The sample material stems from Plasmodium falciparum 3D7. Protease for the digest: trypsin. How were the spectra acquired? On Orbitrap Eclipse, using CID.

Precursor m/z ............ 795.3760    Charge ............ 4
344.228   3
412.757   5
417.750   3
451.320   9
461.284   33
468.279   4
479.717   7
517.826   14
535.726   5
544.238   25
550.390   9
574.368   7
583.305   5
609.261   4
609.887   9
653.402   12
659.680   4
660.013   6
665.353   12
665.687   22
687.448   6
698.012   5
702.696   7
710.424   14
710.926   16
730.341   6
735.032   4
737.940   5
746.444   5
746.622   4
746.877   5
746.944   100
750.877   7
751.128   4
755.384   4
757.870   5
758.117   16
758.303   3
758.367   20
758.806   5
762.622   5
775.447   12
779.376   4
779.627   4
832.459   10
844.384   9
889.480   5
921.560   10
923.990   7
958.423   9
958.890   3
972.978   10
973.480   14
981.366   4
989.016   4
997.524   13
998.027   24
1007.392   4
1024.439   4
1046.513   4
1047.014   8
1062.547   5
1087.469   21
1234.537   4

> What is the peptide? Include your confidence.
  (+304.21)-YDM(+15.99)NNEFS(+79.97)NDENSALIPHHVK(+304.21) | 99%

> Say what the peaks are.
344.23 y3^2+ | 412.76 y4^2+ | 451.32 y1 | 461.28 y5^2+ | 468.28 b1 | 517.83 y6^2+ | 550.39 y2 | 574.37 y7^2+ | 583.31 b2 | 609.89 y8^2+ | 653.40 y9^2+ | 687.45 y3 | 698.01 y15^3+ | 710.42 y10^2+ | 710.93 y10^2+ 13C | 730.34 b3 | 779.38 prec-64^4+ | 779.63 prec-64^4+ 13C | 832.46 y12^2+ | 844.38 b4 | 889.48 y13^2+ | 921.56 y5 | 923.99 y14-98^2+ | 958.42 b5 | 972.98 y14^2+ | 973.48 y14^2+ 13C | 997.52 y15-98^2+ | 998.03 y15-98^2+ 13C | 1046.51 y15^2+ | 1047.01 y15^2+ 13C | 1087.47 b6 | 1234.54 b7

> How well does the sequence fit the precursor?
Calculated m/z 795.3754 implies an error of +0.8 ppm.

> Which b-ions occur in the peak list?
b1, b2, b3, b4, b5, b6 and b7.